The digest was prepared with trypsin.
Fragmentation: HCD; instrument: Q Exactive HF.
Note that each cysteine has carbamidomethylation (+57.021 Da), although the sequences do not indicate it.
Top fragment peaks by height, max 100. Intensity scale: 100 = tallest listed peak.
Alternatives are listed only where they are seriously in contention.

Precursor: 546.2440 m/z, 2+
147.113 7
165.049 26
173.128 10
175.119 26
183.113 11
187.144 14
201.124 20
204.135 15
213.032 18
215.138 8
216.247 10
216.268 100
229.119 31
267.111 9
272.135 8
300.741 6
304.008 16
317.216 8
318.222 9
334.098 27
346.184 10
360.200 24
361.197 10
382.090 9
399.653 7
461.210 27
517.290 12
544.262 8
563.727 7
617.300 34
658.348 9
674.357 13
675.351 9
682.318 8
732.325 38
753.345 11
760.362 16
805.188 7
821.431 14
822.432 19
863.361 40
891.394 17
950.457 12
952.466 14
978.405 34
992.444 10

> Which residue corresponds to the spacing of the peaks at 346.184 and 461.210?
Subtraction gives 115.026, which matches the residue mass of aspartate (D) (115.027).

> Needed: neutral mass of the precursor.
Take the m/z, subtract 1.00728, multiply what remains by 2, and you get 1090.473 Da.

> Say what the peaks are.
175.119	y1
346.184	y3
461.210	y4
617.300	y6
732.325	y7
863.361	y8
229.119	b2
201.124	a2

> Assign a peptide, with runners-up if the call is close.
IDMDGVDNGR
Confidence: near certain, 99%

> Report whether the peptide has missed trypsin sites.
Count: 0.

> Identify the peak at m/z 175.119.
mz=175.119; ion=y1; description=the last residue (R), charge 1+

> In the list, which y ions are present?
y1, y3, y4, y6, y7 and y8.

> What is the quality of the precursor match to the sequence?
Taking 546.2429 as the calculated m/z, the error equals +1.9 ppm.